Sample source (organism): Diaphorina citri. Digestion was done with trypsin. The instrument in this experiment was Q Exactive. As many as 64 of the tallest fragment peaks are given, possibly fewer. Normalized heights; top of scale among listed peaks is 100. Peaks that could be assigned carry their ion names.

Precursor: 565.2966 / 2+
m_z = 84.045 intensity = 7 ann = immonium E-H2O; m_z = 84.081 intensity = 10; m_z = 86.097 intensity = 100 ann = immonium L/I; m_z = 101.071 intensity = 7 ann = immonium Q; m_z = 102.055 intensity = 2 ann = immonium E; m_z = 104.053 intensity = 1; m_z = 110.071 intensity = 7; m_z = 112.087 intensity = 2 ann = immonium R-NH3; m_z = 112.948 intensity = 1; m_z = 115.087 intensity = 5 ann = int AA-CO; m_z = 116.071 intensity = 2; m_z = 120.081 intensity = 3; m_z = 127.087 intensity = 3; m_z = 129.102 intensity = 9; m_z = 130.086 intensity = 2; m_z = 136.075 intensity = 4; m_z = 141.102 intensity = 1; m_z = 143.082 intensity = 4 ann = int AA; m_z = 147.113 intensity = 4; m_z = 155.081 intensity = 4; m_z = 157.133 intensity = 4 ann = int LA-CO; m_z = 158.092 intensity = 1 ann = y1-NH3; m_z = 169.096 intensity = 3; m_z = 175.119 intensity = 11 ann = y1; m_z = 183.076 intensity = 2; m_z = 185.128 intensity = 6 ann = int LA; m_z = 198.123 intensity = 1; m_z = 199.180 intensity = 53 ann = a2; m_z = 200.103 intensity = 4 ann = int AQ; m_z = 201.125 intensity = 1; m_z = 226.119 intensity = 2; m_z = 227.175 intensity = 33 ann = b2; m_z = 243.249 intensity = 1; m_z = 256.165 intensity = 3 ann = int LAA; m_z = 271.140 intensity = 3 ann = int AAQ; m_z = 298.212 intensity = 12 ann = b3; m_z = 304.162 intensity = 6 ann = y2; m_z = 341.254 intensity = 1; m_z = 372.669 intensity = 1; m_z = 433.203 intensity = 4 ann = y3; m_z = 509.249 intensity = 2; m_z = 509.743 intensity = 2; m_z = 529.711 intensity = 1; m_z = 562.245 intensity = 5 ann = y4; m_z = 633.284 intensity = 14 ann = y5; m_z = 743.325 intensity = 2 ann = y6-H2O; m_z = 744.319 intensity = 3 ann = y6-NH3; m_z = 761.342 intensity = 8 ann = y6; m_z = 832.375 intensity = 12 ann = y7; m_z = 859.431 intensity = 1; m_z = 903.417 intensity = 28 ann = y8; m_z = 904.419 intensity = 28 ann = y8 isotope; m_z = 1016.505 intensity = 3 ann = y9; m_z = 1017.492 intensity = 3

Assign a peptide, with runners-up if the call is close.
ILAAQAEEER
Match confidence: 0.99
Lower-ranked matches: none in contention